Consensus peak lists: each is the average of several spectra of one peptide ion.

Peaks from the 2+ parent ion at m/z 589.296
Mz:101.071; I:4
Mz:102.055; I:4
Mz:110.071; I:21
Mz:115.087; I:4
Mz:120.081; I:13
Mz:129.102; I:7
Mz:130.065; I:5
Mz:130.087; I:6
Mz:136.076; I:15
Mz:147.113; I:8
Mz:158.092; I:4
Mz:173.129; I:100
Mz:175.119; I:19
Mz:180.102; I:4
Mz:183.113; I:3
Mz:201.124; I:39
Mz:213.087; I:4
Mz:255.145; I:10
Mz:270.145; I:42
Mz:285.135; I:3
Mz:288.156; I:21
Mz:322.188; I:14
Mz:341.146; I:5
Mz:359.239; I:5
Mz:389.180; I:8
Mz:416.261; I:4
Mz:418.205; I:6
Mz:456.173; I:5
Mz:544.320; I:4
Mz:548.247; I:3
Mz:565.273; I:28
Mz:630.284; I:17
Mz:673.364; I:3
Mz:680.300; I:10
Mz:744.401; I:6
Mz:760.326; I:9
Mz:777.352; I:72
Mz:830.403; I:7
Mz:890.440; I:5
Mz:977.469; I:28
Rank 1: SISIPDQDRF
Conf.: 99%
Mods: none | Elemental formula: C51H80N14O18 | Calculated monoisotopic mass: 1176.5775 Da | Bonds covered: 6 of 9 | Organism: Escherichia coli | Residues whose order the peaks leave open: S1-I2, Q7-D8, R9-F10
Ions assigned: {"101.071": "Imm-Q", "120.081": "Imm-F", "173.129": "a2", "183.113": "b2-H2O", "201.124": "b2", "213.087": "int. PD", "270.145": "b3-H2O", "288.156": "b3", "322.188": "y2", "341.146": "int. PDQ", "389.180": "y6++", "456.173": "int. PDQD", "548.247": "y4-NH3", "565.273": "y4", "680.300": "y5", "760.326": "y6-NH3", "777.352": "y6", "890.440": "y7", "977.469": "y8"}

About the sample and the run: This sample is of Escherichia coli origin. Fragmentation was done with HCD.